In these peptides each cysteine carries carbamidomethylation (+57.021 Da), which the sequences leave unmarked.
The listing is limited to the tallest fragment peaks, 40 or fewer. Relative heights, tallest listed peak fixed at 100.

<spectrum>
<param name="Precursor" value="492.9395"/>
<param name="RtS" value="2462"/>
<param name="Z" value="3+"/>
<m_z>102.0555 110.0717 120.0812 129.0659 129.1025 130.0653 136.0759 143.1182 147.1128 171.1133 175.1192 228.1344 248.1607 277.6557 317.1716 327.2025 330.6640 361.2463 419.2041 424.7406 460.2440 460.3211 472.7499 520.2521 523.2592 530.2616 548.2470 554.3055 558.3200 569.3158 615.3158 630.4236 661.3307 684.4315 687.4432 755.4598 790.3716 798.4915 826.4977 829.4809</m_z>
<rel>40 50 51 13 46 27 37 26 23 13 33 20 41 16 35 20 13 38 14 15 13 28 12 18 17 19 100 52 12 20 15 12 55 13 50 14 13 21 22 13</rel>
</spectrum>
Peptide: FRDELEGGLVITK
Reliability: 0.99
Could also be: none
PTMs: none | Molecular formula: C66H109N17O21 | Monoisotopic mass: 1475.7984 Da | Precursor error: -1.2 ppm | Cleavages seen: 8 of 12 | Protein match: Transcriptional regulator MraZ (mraZ, Q0RNQ0) | Position in protein: 22-34 | Measured neutral mass: 1475.797 Da | Residues the ladder does not order: F1-D3, G8-V10
Explained peaks: b4 = 548.2470 | b5 = 661.3307 | imm F = 120.0812 | y7 = 687.4432 | y1-H2O = 129.1025 | y2 = 248.1607 | imm E = 102.0555 | y3 = 361.2463 | y1 = 147.1128 | int. GGLV = 327.2025 | int. GGL = 228.1344 | a4 = 520.2521 | b3 = 419.2041 | b6 = 790.3716 | y6 = 630.4236

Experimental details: Organism: Frankia alni ACN14a. Experimental condition: strain: ACN14a. The enzyme used for digestion was trypsin. Run on Q Exactive.